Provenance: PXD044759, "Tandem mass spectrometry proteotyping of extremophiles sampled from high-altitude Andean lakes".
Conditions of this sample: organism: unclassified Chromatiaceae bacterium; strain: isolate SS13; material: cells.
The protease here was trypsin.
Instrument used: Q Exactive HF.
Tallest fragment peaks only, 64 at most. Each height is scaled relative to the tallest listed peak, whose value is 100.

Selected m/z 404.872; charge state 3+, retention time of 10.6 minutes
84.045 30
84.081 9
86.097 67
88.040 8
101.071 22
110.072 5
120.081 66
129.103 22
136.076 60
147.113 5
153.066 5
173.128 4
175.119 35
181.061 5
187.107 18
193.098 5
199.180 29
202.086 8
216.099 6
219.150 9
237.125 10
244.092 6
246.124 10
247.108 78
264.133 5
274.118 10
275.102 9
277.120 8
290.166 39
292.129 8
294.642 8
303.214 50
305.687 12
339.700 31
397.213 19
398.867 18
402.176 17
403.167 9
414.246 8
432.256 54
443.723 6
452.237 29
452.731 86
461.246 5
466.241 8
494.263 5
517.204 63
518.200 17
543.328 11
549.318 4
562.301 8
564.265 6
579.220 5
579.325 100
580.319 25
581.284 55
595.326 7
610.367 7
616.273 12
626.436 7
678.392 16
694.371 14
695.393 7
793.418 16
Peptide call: QYQDVFEKR
P(correct): 0.99
Close rivals: n/a
Chemical formula: C54H81N15O17 | Explained intensity: 63% | Backbone bonds with an ion: 7 of 8 | Neutral mass: 1211.594 Da | Stretches of unproven order: Q1-Y2
Assigned peaks:
| m/z | ion |
|---|---|
| 175.119 | y1 |
| 303.214 | y2 |
| 432.256 | y3 |
| 579.325 | y4 |
| 290.166 | y4²⁺ |
| 678.392 | y5 |
| 339.700 | y5²⁺ |
| 793.418 | y6 |
| 397.213 | y6²⁺ |
| 461.246 | y7²⁺ |
| 292.129 | b2 |
| 414.246 | y3-H2O |
| 562.301 | y4-NH3 |
| 452.237 | y7-H2O²⁺ |
| 452.731 | y7-NH3²⁺ |
| 274.118 | b2-H2O |
| 275.102 | b2-NH3 |
| 402.176 | b3-H2O |
| 517.204 | b4-H2O |
| 616.273 | b5-H2O |
| 101.071 | a1 |
| 264.133 | a2 |
| 398.867 | prec-H2O³⁺ |
| 216.099 | internal QD-CO |
| 244.092 | internal QD |
| 277.120 | internal FE |
| 84.045 | immonium E-H2O |
| 84.081 | immonium K-NH3 |
| 88.040 | immonium D |
| 120.081 | immonium F |
| 136.076 | immonium Y |